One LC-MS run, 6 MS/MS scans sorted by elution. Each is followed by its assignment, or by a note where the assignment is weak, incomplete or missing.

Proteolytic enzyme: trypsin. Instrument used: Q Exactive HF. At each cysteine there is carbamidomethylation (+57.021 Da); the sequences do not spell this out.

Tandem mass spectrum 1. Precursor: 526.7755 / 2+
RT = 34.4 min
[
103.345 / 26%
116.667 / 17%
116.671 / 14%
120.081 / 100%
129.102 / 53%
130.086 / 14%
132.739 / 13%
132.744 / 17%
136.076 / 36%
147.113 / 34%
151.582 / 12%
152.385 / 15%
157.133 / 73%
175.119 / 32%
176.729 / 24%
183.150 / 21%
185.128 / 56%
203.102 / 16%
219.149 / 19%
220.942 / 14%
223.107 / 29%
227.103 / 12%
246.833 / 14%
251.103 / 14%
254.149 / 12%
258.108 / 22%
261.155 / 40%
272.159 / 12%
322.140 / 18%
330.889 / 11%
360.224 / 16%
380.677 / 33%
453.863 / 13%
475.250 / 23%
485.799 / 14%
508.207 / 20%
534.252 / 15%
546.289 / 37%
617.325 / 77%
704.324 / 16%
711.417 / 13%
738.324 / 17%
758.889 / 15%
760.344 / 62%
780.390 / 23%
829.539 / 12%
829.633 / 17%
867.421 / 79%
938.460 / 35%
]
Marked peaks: 147.11 y1 | 261.16 y2 | 360.22 y3 | 475.25 y4 | 546.29 y5 | 617.33 y6 | 780.39 y7 | 867.42 y8 | 938.46 y9 | 185.13 b2 | 272.16 b3 | 129.10 y1-H2O | 130.09 y1-NH3 | 254.15 b3-H2O | 157.13 a2 | 223.11 internal SY-CO | 251.10 internal SY | 258.11 internal AAD | 322.14 internal ASY | 136.08 immonium Y
Match: IASYAADVNK as its M+1 isotope
Confidence: 99%
Other possibilities: n/a
Elemental formula: C46H74N12O16
Calculated monoisotopic mass: 1050.5346 Da
Bond coverage: 9 of 9
Neutral mass: 1051.536 Da (M+1 peak)

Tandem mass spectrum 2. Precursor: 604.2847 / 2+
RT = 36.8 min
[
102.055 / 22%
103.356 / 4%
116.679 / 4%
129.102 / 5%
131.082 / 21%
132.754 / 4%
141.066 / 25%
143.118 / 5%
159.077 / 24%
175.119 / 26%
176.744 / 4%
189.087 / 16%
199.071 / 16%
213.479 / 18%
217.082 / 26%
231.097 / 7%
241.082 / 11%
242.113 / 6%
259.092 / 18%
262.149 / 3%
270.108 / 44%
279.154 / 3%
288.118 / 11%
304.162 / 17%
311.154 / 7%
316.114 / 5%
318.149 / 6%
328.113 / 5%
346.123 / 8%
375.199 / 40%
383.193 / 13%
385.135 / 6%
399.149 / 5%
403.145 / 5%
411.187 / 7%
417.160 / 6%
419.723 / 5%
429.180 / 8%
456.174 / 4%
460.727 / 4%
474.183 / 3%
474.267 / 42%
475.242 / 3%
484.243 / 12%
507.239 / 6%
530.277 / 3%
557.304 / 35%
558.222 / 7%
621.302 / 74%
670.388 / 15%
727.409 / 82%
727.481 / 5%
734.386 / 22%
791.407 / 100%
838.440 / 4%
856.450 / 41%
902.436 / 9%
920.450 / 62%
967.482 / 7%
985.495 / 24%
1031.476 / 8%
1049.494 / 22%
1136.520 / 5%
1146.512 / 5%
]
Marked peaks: 175.12 y1 | 304.16 y2 | 375.20 y3 | 474.27 y4 | 621.30 y5 | 311.15 y5^2 | 734.39 y6 | 791.41 y7 | 920.45 y8 | 460.73 y8^2 | 1049.49 y9 | 1136.52 y10 | 159.08 b2 | 288.12 b3 | 417.16 b4 | 474.18 b5 | 557.30 y5-CH4SO | 279.15 y5-CH4SO^2 | 670.39 y6-CH4SO | 727.41 y7-CH4SO | 856.45 y8-CH4SO | 902.44 y8-H2O | 985.50 y9-CH4SO | 1031.48 y9-H2O | 141.07 b2-H2O | 270.11 b3-H2O | 399.15 b4-H2O | 456.17 b5-H2O | 131.08 a2 | 189.09 internal SE-CO | 199.07 internal SE-H2O | 217.08 internal SE | 231.10 internal EE-CO | 241.08 internal EE-H2O | 259.09 internal EE | 316.11 internal EEG | 318.15 internal GIM[+15.9949] | 328.11 internal SEE-H2O | 346.12 internal SEE | 403.15 internal SEEG | 102.06 immonium E
Match: ASEEGIM[+15.9949]VAER
Confidence: 75%
Other possibilities: n/a
Neutral mass: 1206.555 Da

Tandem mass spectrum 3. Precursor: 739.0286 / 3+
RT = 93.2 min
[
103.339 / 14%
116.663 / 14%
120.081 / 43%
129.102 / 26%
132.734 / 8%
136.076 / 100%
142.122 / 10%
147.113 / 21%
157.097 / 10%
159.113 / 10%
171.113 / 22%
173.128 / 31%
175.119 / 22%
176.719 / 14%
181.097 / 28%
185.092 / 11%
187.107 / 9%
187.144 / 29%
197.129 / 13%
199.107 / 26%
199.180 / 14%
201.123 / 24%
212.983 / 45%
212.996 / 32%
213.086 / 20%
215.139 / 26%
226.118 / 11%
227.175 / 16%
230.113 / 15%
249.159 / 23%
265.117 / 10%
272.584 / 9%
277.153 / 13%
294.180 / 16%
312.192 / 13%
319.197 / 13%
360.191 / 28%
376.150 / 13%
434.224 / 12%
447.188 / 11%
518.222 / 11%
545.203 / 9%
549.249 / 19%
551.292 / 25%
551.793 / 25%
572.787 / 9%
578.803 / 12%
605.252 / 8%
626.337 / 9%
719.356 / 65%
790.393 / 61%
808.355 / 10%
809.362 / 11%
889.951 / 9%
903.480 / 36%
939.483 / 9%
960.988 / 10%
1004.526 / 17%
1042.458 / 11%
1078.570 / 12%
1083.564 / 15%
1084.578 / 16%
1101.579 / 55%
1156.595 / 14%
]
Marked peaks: 147.11 y1 | 319.20 y3 | 434.22 y4 | 549.25 y5 | 719.36 y7 | 790.39 y8 | 903.48 y9 | 1004.53 y10 | 1101.58 y11 | 551.29 y11^2 | 215.14 b2 | 1042.46 b9 | 129.10 y1-H2O | 1083.56 y11-H2O | 197.13 b2-H2O | 360.19 b3-H2O | 187.14 a2 | 157.10 internal SP-CO | 171.11 internal GL | 181.10 internal PT-H2O | 185.09 internal SP | 199.11 internal PT | 213.09 internal PD | 265.12 internal TY | 294.18 internal PTL-H2O | 312.19 internal PTL | 447.19 internal SPDF | 120.08 immonium F | 136.08 immonium Y | 551.79 y11^2 iso1
Match: ITYM[+15.9949]SPDFAAPTLAGLDDATK as its M+1 isotope
Confidence: 85%
Other possibilities: ITYMSP[+15.9949]DFAAPTLAGLDDATK as its M+1 isotope, probability 15%
Too few site-determining ions to place the modification firmly.
Elemental formula: C98H152N22O34S
Calculated monoisotopic mass: 2213.0562 Da
Bond coverage: 11 of 20
Neutral mass: 2214.064 Da (M+1 peak)

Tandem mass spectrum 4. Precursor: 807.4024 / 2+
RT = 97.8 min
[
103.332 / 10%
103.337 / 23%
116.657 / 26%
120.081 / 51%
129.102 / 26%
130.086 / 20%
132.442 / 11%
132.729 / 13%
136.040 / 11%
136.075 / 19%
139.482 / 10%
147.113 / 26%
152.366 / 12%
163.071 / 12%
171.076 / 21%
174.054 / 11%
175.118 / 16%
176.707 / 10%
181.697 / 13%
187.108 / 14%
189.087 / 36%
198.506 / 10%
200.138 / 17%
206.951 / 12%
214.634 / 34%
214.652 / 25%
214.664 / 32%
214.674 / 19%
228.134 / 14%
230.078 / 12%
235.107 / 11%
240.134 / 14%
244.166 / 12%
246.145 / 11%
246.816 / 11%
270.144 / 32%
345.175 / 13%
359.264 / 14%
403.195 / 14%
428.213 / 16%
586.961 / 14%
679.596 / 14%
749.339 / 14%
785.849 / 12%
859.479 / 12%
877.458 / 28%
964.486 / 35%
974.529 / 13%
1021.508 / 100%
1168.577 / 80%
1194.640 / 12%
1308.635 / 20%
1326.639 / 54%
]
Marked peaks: 147.11 y1 | 359.26 y3 | 877.46 y7 | 964.49 y8 | 1021.51 y9 | 1168.58 y10 | 1326.64 y12 | 189.09 b2 | 345.18 b4 | 129.10 y1-H2O | 130.09 y1-NH3 | 1308.64 y12-H2O | 171.08 b2-H2O | 270.14 b3-H2O | 428.21 b5-H2O | 187.11 internal SV | 120.08 immonium F
Match: TSVGTFGSGWGW[+31.9898]LVK
Confidence: 45%
Other possibilities: TSVGTFGSGW[+31.9898]GWLVK, probability 40%
Too few site-determining ions to place the modification firmly.
Neutral mass: 1612.790 Da

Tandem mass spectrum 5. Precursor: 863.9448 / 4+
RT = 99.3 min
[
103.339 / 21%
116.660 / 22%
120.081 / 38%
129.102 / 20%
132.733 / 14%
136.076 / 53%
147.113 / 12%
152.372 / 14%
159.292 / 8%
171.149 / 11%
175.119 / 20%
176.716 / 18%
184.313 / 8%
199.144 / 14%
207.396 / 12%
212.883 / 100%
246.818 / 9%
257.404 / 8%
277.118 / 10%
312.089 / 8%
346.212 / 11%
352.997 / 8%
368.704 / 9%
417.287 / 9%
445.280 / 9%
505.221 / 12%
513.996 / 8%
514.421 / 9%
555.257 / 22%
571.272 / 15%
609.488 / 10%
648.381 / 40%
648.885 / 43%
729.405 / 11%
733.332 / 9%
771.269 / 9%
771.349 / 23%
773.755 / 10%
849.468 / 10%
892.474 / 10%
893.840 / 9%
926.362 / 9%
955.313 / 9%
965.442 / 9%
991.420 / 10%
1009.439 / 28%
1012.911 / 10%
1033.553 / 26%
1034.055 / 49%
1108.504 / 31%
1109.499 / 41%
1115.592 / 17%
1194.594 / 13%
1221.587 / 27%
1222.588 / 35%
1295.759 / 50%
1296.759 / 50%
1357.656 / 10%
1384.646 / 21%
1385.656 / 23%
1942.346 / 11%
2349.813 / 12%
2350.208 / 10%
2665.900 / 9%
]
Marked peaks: 147.11 y1 | 1295.76 y12 | 648.38 y12^2 | 1033.55 y20^2 | 277.12 b2 | 733.33 b6 | 1009.44 b8 | 505.22 b8^2 | 1108.50 b9 | 1221.59 b10 | 1384.65 b11 | 129.10 y1-H2O | 991.42 b8-H2O | 571.27 internal PSVSAE | 120.08 immonium F | 136.08 immonium Y | 648.89 y12^2 iso1 | 1034.06 y20^2 iso1 | 1109.50 b9 iso1 | 1222.59 b10 iso1 | 1296.76 y12 iso1 | 1385.66 b11 iso1
Match: EFGRDQFEVIYPSVSAEAEPPVSVVDKVVEK as its M+3 isotope
Confidence: 90%
Other possibilities: n/a
Elemental formula: C156H241N37O51
Calculated monoisotopic mass: 3448.7402 Da
Bond coverage: 8 of 30
Neutral mass: 3451.750 Da (M+3 peak)

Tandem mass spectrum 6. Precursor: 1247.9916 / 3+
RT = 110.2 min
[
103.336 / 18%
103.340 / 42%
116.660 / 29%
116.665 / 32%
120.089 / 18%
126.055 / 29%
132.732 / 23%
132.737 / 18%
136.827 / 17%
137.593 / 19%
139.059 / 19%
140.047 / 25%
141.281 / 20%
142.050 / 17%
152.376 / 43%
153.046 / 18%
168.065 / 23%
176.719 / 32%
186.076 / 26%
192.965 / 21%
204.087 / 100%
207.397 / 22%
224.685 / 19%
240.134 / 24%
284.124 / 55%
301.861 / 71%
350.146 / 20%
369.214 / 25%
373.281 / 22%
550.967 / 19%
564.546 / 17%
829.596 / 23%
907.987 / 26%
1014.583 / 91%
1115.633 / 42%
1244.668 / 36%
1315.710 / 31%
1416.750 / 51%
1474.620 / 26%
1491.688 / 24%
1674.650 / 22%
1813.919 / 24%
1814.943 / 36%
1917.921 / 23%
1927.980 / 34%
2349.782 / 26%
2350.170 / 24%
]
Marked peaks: 373.28 y3 | 1014.58 y9 | 1115.63 y10 | 1244.67 y11 | 1315.71 y12 | 1416.75 y13 | 1813.92 b17 | 240.13 b3-H2O | 284.12 internal PEG
Match: GTVLNLALGFSHPVDYELPEGITAETPSQTDILIK as its M+3 isotope
Confidence: 60%
Other possibilities: n/a
Neutral mass: 3740.953 Da (M+3 peak)